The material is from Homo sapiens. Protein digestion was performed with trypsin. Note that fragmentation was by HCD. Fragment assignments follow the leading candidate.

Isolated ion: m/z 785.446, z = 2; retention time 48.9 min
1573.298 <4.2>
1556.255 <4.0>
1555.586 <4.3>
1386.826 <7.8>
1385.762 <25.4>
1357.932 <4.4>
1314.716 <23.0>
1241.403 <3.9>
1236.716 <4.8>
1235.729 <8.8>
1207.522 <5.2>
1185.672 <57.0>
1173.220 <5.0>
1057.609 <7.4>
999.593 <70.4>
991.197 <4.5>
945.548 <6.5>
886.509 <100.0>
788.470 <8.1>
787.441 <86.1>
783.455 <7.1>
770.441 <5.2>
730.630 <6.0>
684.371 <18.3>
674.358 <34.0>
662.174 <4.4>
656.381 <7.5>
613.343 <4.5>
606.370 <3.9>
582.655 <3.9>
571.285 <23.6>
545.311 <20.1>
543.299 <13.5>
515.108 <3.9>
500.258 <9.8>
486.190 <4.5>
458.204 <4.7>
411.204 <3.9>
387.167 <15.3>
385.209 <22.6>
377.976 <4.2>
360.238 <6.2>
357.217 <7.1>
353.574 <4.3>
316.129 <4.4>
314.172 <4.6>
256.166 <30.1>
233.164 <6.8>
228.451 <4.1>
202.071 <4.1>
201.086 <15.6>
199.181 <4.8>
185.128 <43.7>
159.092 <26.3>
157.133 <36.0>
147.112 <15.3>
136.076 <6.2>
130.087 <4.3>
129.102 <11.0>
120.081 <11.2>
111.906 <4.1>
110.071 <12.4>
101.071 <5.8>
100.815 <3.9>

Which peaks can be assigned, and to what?
y1-H2O	129.10
y1-NH3	130.09
y1	147.11
a2	157.13
imm W	159.09
b2	185.13
internal-AE	201.09
b3	256.17
internal-LAE	314.17
internal-EW	316.13
y3	360.24
b4	385.21
internal-AEW	387.17
y5	545.31
b5	571.29
a6	656.38
y6	674.36
b6	684.37
y7	787.44
y8	886.51
y9	999.59
y10	1185.67
y11	1314.72
y12	1385.76

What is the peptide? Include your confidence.
ALAEWLVLEANGRK
Match confidence: 90%